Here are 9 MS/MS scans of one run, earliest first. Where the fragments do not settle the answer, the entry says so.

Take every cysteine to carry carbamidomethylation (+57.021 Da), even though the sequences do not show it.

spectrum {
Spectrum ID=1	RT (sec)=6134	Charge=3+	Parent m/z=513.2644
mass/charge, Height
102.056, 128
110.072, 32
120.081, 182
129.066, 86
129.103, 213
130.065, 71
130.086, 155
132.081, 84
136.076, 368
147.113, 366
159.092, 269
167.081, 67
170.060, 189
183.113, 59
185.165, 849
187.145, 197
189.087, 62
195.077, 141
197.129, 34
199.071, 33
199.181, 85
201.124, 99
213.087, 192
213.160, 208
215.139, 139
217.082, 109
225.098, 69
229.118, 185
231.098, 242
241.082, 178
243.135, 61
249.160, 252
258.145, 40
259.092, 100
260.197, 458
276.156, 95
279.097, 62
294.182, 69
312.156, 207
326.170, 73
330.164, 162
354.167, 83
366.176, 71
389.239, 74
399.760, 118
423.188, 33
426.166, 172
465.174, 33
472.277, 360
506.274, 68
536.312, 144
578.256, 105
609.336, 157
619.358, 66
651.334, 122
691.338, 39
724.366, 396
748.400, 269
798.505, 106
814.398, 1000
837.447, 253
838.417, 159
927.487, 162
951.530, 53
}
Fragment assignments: 102.056 (a1) | 110.072 (H immonium) | 129.103 (y1-H2O) | 130.086 (y1-NH3) | 147.113 (y1) | 231.098 (a2) | 241.082 (b2-H2O) | 259.092 (b2) | 260.197 (y2) | 312.156 (int LDT-H2O) | 326.170 (int PDI) | 330.164 (int LDT) | 354.167 (b3-H2O) | 366.176 (int LN[+0.9840]H) | 465.174 (int N[+0.9840]HPD) | 472.277 (y4) | 609.336 (y5) | 724.366 (y6) | 837.447 (y7)
Best candidate: EELDTLLN[+0.9840]HPDIK [secure, 99%]

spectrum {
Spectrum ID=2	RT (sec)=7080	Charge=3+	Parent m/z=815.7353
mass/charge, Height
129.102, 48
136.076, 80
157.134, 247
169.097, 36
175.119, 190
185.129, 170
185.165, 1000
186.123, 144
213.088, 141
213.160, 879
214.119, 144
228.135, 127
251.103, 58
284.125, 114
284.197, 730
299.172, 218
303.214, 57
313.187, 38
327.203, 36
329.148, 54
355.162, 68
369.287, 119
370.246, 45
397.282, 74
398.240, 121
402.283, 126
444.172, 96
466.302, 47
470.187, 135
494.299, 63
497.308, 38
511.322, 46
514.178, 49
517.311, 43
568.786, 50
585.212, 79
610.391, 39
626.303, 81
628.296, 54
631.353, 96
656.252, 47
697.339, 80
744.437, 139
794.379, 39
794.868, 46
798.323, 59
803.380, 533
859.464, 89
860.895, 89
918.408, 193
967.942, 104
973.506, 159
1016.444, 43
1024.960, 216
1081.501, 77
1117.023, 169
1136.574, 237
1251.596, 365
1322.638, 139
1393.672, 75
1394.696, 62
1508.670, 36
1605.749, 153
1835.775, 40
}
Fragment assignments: 136.076 (Y immonium) | 157.134 (int IA-CO) | 175.119 (y1) | 185.129 (int IA) | 185.165 (a2) | 186.123 (int NV-CO) | 213.088 (int DP) | 213.160 (b2) | 214.119 (int NV) | 228.135 (int IN) | 284.125 (int PDA) | 284.197 (b3) | 299.172 (int AIN) | 303.214 (y2) | 327.203 (int INV) | 329.148 (int NVD) | 355.162 (int PDAA) | 369.287 (a4) | 397.282 (b4) | 398.240 (int AINV) | 402.283 (y3) | 444.172 (int NVDD) | 470.187 (int PDAAN[+0.9840]) | 494.299 (b5-NH3) | 511.322 (b5) | 517.311 (y4) | 568.786 (y9 2+) | 610.391 (b6) | 626.303 (y10 2+) | 631.353 (y5) | 697.339 (y12 2+) | 744.437 (y6) | 794.379 (y14-H2O 2+) | 794.868 (y14-NH3 2+) | 803.380 (y14 2+) | 859.464 (y7) | 860.895 (y15 2+) | 918.408 (y16 2+) | 967.942 (y17 2+) | 973.506 (y8) | 1016.444 (y18-NH3 2+) | 1024.960 (y18 2+) | 1081.501 (y19 2+) | 1117.023 (y20 2+) | 1136.574 (y9) | 1251.596 (y10) | 1322.638 (y11) | 1393.672 (y12) | 1605.749 (y14)
Best candidate: VIAINVDDPDAAN[+0.9840]YNDINDVKR [secure, 99%]

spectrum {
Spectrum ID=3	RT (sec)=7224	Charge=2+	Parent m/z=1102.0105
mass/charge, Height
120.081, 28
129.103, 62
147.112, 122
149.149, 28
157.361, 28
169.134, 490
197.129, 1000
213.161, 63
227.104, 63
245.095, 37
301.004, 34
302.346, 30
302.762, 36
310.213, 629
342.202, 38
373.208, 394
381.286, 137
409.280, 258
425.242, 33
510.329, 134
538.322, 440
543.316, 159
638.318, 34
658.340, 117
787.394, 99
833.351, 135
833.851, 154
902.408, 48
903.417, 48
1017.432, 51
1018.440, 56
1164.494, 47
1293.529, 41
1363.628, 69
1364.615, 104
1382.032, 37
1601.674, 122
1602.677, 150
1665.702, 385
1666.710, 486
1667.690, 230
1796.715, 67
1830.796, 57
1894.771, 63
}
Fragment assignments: 120.081 (F immonium) | 129.103 (y1-H2O) | 147.112 (y1) | 169.134 (a2) | 197.129 (b2) | 213.161 (int VI) | 227.104 (int EP) | 245.095 (int PM[+15.9949]) | 310.213 (b3) | 342.202 (int IVE) | 373.208 (y3) | 381.286 (a4) | 409.280 (b4) | 510.329 (a5) | 538.322 (b5) | 543.316 (y5) | 658.340 (y6) | 787.394 (y7) | 833.351 (y14 2+) | 833.851 (y14 2+ isotope) | 902.408 (y8) | 903.417 (y8 isotope) | 1017.432 (y9) | 1018.440 (y9 isotope) | 1164.494 (y10) | 1665.702 (y14) | 1666.710 (y14 isotope) | 1830.796 (b16)
Best candidate: PVIVEPM[+15.9949]EQFDDEDGLPEK [secure, 99%]

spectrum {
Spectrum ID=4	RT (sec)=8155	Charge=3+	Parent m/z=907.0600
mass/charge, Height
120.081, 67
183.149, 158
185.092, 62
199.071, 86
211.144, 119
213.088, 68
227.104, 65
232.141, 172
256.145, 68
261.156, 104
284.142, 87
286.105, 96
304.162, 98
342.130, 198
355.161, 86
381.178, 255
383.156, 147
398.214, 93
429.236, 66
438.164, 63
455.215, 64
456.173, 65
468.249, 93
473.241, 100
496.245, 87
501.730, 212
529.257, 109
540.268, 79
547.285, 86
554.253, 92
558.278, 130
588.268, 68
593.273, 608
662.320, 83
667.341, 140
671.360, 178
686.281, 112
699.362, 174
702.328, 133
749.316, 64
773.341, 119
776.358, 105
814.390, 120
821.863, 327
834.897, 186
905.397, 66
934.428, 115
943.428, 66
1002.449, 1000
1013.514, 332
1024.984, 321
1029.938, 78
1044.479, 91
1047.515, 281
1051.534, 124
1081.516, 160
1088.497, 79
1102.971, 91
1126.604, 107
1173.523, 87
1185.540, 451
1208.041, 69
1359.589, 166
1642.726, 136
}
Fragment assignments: 120.081 (F immonium) | 199.071 (b2-H2O) | 261.156 (y2) | 286.105 (b3-H2O) | 383.156 (b4-H2O) | 398.214 (y3) | 473.241 (int PLFD) | 496.245 (b5-H2O) | 529.257 (y4) | 588.268 (int PLFDD) | 699.362 (y6) | 773.341 (y13 2+) | 776.358 (b7) | 814.390 (y7) | 821.863 (y14 2+) | 905.397 (y16-H2O 2+) | 943.428 (y8) | 1044.479 (y9) | 1102.971 (y19 2+) | 1173.523 (b11) | 1208.041 (y21 2+) | 1359.589 (b12) | 1642.726 (y14)
Best candidate: ESSPLFDDGQPWGEETEDGIMHNK at M+1 [probable, 90%]

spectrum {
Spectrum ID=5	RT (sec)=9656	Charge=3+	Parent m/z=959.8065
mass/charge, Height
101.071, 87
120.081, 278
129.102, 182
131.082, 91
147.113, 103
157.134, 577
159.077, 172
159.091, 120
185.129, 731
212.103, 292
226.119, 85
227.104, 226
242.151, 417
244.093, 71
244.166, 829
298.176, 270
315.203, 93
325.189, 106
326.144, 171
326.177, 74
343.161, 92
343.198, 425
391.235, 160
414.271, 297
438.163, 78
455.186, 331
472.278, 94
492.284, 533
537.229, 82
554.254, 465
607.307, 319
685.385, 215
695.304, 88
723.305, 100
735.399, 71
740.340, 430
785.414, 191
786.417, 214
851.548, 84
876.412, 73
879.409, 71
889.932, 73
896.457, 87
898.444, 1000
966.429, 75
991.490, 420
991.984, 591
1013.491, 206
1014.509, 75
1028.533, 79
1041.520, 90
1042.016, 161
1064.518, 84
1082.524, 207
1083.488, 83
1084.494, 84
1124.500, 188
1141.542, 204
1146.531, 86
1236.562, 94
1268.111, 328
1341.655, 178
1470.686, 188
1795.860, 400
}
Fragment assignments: 101.071 (Q immonium) | 120.081 (F immonium) | 129.102 (y1-H2O) | 131.082 (int GT-CO) | 147.113 (y1) | 157.134 (a2) | 159.077 (int GT) | 159.091 (W immonium) | 185.129 (b2) | 212.103 (int PN) | 227.104 (int PE) | 242.151 (b3) | 244.093 (int NE) | 244.166 (y2) | 315.203 (a4) | 325.189 (b4-H2O) | 326.144 (int PNN) | 343.161 (int NEV) | 343.198 (b4) | 391.235 (y3) | 455.186 (int PNNE) | 492.284 (y4) | 554.254 (int PNNEV) | 607.307 (y5) | 735.399 (y6) | 740.340 (int PNNEVW) | 879.409 (b9-NH3) | 889.932 (y15-NH3 2+) | 896.457 (b9) | 898.444 (y15 2+) | 991.490 (y16 2+) | 991.984 (y16 2+ isotope) | 1013.491 (y8) | 1064.518 (b10-H2O) | 1082.524 (b10) | 1141.542 (y9) | 1268.111 (y21 2+) | 1341.655 (y11) | 1470.686 (y12) | 1795.860 (y15)
Best candidate: ALGTPNNEVWPEVESLQDYKN[+0.9840]TFPK [secure, 99%]

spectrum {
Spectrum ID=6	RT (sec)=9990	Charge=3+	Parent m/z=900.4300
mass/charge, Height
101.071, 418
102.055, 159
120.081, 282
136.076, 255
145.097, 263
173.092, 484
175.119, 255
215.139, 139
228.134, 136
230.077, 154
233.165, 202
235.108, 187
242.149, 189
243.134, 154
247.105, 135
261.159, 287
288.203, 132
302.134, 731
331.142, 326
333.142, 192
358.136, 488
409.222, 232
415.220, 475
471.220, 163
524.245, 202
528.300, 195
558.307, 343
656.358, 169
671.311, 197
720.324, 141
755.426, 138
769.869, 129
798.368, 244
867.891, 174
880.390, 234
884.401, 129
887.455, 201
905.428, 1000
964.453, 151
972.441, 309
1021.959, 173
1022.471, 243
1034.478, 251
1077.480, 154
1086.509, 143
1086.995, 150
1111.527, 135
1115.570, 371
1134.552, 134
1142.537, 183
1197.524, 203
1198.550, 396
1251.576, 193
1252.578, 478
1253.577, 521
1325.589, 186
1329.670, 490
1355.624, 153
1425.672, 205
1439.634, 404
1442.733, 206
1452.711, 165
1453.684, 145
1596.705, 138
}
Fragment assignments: 101.071 (Q immonium) | 102.055 (E immonium) | 120.081 (F immonium) | 136.076 (Y immonium) | 145.097 (a2) | 173.092 (b2) | 175.119 (y1) | 215.139 (int EL-CO) | 228.134 (int QV) | 235.108 (int FS) | 242.149 (int LQ) | 243.134 (int EL) | 302.134 (b3) | 409.222 (y3) | 415.220 (b4) | 524.245 (y4) | 528.300 (b5) | 656.358 (b6) | 671.311 (y5) | 720.324 (y12 2+) | 755.426 (b7) | 769.869 (y13 2+) | 798.368 (y14 2+) | 905.428 (y7) | 1022.471 (y18 2+) | 1034.478 (y8) | 1077.480 (y19-H2O 2+) | 1086.509 (y19 2+) | 1197.524 (y9) | 1325.589 (y10) | 1439.634 (y12)
Best candidate: TAELLQVAN[+0.9840]YGVGGQYEPHFDFSR [favoured, 65%] / TAELLQVANYGVGGQYEPHFDFSR at M+1 [outside chance, 30%] / TAELLQ[+0.9840]VANYGVGGQYEPHFDFSR [outside chance, 5%]

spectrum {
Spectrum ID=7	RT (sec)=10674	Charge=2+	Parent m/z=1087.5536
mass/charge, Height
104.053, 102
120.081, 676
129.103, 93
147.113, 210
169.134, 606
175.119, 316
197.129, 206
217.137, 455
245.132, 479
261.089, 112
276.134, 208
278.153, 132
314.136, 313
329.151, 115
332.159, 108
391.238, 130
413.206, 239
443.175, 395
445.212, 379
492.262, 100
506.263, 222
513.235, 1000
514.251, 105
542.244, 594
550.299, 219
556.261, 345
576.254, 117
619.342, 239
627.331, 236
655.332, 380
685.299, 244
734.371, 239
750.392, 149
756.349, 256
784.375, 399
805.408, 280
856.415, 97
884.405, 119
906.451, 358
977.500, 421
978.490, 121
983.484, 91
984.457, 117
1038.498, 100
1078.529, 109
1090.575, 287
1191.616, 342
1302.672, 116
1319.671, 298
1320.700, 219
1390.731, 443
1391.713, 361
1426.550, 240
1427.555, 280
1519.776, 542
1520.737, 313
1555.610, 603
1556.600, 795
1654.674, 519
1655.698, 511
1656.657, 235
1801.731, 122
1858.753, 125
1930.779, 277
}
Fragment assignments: 104.053 (M immonium) | 129.103 (y1-H2O) | 147.113 (y1) | 169.134 (a2) | 197.129 (b2) | 278.153 (y2) | 314.136 (int PTD) | 391.238 (y3) | 413.206 (b4) | 443.175 (int PTDE) | 506.263 (y4) | 514.251 (a5) | 542.244 (b5) | 556.261 (int PTDEI) | 619.342 (y5) | 627.331 (a6) | 655.332 (b6) | 685.299 (int PTDEIE) | 734.371 (y6) | 784.375 (b7) | 805.408 (y7) | 906.451 (y8) | 977.500 (y9) | 983.484 (b9) | 1078.529 (precursor-H2O 2+) | 1090.575 (y10) | 1191.616 (y11) | 1302.672 (y12-NH3) | 1319.671 (y12) | 1390.731 (y13) | 1519.776 (y14)
Best candidate: VPTDEIEAQTLATADLDLMK [secure, 99%]

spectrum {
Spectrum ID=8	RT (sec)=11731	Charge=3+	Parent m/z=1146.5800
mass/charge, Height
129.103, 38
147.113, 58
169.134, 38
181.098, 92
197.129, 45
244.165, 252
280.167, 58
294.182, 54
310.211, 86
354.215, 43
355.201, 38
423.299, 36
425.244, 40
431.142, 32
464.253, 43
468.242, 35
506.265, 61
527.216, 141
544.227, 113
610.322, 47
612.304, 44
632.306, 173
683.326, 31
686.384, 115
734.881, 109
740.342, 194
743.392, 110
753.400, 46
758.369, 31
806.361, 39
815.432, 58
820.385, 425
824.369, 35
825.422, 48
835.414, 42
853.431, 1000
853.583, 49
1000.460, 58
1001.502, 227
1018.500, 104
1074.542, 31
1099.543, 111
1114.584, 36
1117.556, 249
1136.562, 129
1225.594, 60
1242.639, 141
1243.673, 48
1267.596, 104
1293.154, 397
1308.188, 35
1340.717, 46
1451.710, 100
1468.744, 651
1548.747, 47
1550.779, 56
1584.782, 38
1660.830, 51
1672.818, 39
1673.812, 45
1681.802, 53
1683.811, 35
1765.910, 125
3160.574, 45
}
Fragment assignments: 129.103 (y1-H2O) | 147.113 (y1) | 169.134 (int PV-CO) | 197.129 (int PV) | 244.165 (y2) | 294.182 (int PPV) | 310.211 (int PVL) | 354.215 (y3-H2O) | 355.201 (y3-NH3) | 431.142 (int GEED) | 468.242 (int PEGAI) | 506.265 (int PPVPD) | 544.227 (b5) | 686.384 (y7) | 734.881 (y14 2+) | 740.342 (b7) | 815.432 (y8) | 835.414 (b8-H2O) | 853.431 (b8) | 1001.502 (y9) | 1114.584 (y10) | 1242.639 (y12) | 1243.673 (b12) | 1293.154 (y26 2+) | 1451.710 (y14-NH3) | 1468.744 (y14) | 1550.779 (y15-NH3) | 1672.818 (b17) | 1673.812 (b17 isotope) | 1765.910 (y17)
Best candidate: LGEEDPVLPPVPDGAGEPTVPEGAIWEGSGLQPK [probable, 90%]

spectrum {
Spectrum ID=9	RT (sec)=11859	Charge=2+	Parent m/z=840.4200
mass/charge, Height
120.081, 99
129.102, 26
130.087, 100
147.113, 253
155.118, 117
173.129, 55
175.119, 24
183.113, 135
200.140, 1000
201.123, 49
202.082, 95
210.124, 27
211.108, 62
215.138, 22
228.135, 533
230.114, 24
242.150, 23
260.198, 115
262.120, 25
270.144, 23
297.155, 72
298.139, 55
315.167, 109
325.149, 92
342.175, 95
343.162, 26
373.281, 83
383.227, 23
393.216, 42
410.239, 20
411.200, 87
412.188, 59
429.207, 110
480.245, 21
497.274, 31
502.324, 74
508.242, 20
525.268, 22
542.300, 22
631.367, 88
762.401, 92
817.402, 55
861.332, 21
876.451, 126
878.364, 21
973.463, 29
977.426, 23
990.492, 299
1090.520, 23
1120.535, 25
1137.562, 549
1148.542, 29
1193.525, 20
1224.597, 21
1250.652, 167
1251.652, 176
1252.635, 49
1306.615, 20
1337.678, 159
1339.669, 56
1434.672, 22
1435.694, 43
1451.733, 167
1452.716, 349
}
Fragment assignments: 120.081 (F immonium) | 129.102 (y1-H2O) | 130.087 (y1-NH3) | 147.113 (y1) | 173.129 (int SL-CO) | 183.113 (int SL-H2O) | 200.140 (a2) | 201.123 (int SL) | 202.082 (int NS) | 210.124 (b2-H2O) | 211.108 (b2-NH3) | 228.135 (b2) | 260.198 (y2) | 262.120 (int FN) | 297.155 (int LNS-H2O) | 315.167 (int LNS) | 325.149 (b3-NH3) | 342.175 (b3) | 373.281 (y3) | 411.200 (b4-H2O) | 412.188 (b4-NH3) | 429.207 (b4) | 502.324 (y4) | 525.268 (b5-NH3) | 631.367 (y5) | 762.401 (y6) | 876.451 (y7) | 973.463 (y8-NH3) | 990.492 (y8) | 1120.535 (y9-NH3) | 1137.562 (y9) | 1250.652 (y10) | 1251.652 (y10 isotope) | 1337.678 (y11) | 1451.733 (y12)
Best candidate: NLNSLFNNMEELIK at M+1 [favoured, 70%] / NLN[+0.9840]SLFNNMEELIK [outside chance, 15%]

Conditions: Organism: Homo sapiens. Conditions of this sample: material: cell line. The digesting enzyme was trypsin. Fragmentation: HCD.